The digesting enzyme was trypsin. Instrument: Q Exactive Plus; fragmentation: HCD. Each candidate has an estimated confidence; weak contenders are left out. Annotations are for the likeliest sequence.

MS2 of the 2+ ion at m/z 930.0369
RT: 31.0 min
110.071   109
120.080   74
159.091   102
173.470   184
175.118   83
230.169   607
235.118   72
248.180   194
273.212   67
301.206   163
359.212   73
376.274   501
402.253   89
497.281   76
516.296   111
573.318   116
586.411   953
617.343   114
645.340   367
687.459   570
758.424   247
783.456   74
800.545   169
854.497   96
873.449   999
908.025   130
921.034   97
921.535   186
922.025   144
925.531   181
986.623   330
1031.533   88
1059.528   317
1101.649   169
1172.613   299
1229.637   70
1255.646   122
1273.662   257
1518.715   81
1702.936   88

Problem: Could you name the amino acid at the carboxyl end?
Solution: Lysine (K).

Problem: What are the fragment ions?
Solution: {"immonium W": 159.091, "whole tag": 230.169, "a1": 273.212, "b1": 301.206, "y1": 376.274, "b2": 402.253, "b3": 516.296, "y3": 586.411, "a4": 617.343, "b4": 645.340, "y4": 687.459, "b5": 758.424, "y5": 800.545, "b6": 873.449, "prec-H2O^2": 921.034, "prec-H2O^2 M+1": 921.535, "y6": 986.623, "a7": 1031.533, "b7": 1059.528, "y7": 1101.649, "b8": 1172.613, "b9-H2O": 1255.646, "b9": 1273.662}

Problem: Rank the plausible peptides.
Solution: (tmt)-ATNEIDWITPLK(tmt) 99%

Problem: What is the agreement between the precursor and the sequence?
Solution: Against the calculated m/z of 930.0376, the error is -0.7 ppm.

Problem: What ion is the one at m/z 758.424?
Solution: Ion: b5. m/z: 758.424. Corresponds to the first 5 residues (ATNEI), charge 1+.